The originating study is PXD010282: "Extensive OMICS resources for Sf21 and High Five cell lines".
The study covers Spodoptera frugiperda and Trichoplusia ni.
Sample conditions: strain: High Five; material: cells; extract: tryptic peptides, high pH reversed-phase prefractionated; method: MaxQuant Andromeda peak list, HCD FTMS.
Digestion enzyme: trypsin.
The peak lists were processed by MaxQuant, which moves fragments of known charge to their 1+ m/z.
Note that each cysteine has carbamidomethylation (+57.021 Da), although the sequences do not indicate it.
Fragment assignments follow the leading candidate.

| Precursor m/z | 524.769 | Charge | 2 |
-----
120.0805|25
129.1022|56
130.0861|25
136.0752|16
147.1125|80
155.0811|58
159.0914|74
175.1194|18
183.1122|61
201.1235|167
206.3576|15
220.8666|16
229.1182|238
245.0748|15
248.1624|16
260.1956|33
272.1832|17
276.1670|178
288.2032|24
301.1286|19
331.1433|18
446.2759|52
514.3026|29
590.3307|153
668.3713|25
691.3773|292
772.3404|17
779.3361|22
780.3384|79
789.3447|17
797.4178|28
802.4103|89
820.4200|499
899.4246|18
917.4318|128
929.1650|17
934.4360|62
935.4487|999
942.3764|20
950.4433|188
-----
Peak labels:
| m/z | ion |
|---|---|
| 147.1125 | y1 |
| 260.1956 | y2 |
| 446.2759 | y3 |
| 590.3307 | y5 |
| 691.3773 | y6 |
| 820.4200 | y7 |
| 935.4487 | y8 |
| 229.1182 | b2 |
| 789.3447 | b7 |
| 129.1022 | y1-H2O |
| 130.0861 | y1-NH3 |
| 802.4103 | y7-H2O |
| 917.4318 | y8-H2O |
| 201.1235 | a2 |
| 245.0748 | internal DE |
| 159.0914 | W immonium |
Proposed sequence: IDETGSWLK
Estimated confidence: near certain, 99%
PTMs: none
Chemical formula: C47H73N11O16
Monoisotopic mass: 1047.5237 Da
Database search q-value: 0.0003
Neutral mass: 1047.523 Da
Order not fixed by the main ion series: G5-S6